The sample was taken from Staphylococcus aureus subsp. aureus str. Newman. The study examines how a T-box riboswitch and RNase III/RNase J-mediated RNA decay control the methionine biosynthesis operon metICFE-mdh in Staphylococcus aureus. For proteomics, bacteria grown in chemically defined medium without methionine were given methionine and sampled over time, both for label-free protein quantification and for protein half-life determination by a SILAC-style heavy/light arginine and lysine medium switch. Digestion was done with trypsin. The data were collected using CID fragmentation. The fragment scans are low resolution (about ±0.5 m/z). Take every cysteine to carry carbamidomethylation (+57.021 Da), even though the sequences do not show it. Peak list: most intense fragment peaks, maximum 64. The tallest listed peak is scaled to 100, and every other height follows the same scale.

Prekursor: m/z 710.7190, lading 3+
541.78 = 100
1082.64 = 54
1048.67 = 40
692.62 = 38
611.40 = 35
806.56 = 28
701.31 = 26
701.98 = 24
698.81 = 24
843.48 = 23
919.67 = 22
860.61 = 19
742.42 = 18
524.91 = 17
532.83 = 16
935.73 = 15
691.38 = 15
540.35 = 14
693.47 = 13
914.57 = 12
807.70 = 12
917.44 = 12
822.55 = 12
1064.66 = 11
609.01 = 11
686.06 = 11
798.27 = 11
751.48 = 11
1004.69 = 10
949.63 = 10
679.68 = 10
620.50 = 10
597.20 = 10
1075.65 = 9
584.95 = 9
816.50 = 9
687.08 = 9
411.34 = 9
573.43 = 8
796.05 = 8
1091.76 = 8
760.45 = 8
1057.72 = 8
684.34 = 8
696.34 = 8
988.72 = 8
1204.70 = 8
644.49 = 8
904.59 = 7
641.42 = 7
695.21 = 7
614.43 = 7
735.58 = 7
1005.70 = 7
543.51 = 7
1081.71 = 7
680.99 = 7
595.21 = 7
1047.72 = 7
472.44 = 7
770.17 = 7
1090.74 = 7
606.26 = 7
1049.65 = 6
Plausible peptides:
1) ILK(+8)DSGLAIEPAATMAEGAQK(+8) 99%
PTMs: a heavy SILAC label on K3 and a heavy SILAC label on K21
Molecular formula: C79[13C]12H156N20[15N]4O31S
Bonds covered: 12 of 20
Source protein: Succinate--CoA ligase [ADP-forming] subunit beta (sucC, A6QGE5)
Location: 360-380
Taxon: Staphylococcus aureus
Observed mass: 2129.135 Da
Peak labels: 411.34 [y4], 524.91 [b10^2], 532.83 [y11-18^2], 540.35 [y5], 541.78 [y11^2], 573.43 [b11^2], 606.26 [y12^2], 609.01 [b12^2], 611.40 [y6], 644.49 [b13^2], 686.06 [b14-18^2], 695.21 [b14^2], 735.58 [b7], 742.42 [y7], 751.48 [b15-18^2], 760.45 [b15^2], 796.05 [b16^2], 806.56 [b8], 807.70 [b8 M+1], 843.48 [y8], 860.61 [b17^2], 914.57 [y9], 919.67 [b9], 988.72 [b20^2], 1048.67 [b10], 1049.65 [b10 M+1], 1082.64 [y11]